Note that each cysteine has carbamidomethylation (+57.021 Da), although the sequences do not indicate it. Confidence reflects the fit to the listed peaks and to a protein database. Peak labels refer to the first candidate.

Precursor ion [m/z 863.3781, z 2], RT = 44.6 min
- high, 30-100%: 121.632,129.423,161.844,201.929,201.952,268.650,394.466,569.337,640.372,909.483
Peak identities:
569.337	y5
640.372	y6
909.483	y9
Top candidate: NDDNDGWGPDAPPVTR (confidence 60%)
Neutral mass: 1724.742 Da

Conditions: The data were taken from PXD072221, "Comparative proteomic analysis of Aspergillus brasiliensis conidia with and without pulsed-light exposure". Organism: Aspergillus brasiliensis CBS 101740. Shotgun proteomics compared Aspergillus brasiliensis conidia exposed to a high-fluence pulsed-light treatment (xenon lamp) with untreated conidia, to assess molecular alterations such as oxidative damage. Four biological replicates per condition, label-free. The proteins underwent trypsin digestion. The data come from Q Exactive HF.